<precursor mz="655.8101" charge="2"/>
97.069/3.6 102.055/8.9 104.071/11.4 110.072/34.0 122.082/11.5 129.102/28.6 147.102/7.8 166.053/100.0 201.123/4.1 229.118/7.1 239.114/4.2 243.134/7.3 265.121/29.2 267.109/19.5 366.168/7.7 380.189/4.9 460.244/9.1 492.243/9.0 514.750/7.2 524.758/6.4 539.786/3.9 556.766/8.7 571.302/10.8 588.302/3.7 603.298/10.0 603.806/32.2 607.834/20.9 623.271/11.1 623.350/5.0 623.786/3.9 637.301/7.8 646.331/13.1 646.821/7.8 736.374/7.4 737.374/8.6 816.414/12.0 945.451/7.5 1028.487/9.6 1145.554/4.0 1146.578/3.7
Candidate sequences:
1) TEKQTEVETVM[Oxidation] (firm)
PTMs: oxidation on M11 | Calculated monoisotopic mass: 1309.6071 Da | Mass error: -1.1 ppm | Cleavages seen: 5 of 10 | Protein's organism: Homo sapiens | Neutral mass: 1309.606 Da | Residues the ladder does not order: T1-T5, E6-V7
Interpreted peaks:
97.069/3.6 [?] 102.055/8.9 [immonium E] 104.071/11.4 [?] 110.072/34.0 [?] 122.082/11.5 [?] 129.102/28.6 [?] 147.102/7.8 [?] 166.053/100.0 [y1] 201.123/4.1 [y2-CH4SO] 229.118/7.1 [?] 239.114/4.2 [?] 243.134/7.3 [?] 265.121/29.2 [y2] 267.109/19.5 [?] 366.168/7.7 [y3] 380.189/4.9 [?] 460.244/9.1 [?] 492.243/9.0 [?] 514.750/7.2 [b9-H2O 2+] 524.758/6.4 [?] 539.786/3.9 [?] 556.766/8.7 [?] 571.302/10.8 [?] 588.302/3.7 [b5] 603.298/10.0 [?] 603.806/32.2 [?] 607.834/20.9 [?] 623.271/11.1 [?] 623.350/5.0 [?] 623.786/3.9 [?] 637.301/7.8 [?] 646.331/13.1 [?] 646.821/7.8 [?] 736.374/7.4 [?] 737.374/8.6 [?] 816.414/12.0 [b7] 945.451/7.5 [b8] 1028.487/9.6 [b9-H2O] 1145.554/4.0 [b10] 1146.578/3.7 [?]

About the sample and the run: Species sampled: Homo sapiens. Recorded for this sample: strain: HMy2.C1R transfected with HLA-B*40:02; material: B lymphoblastoid cells; extract: HLA class I-bound peptides (W6/32 immunoaffinity, acid elution). The peptides were not produced by a protease digestion step. Spectra from Q Exactive, fragmentation method HCD.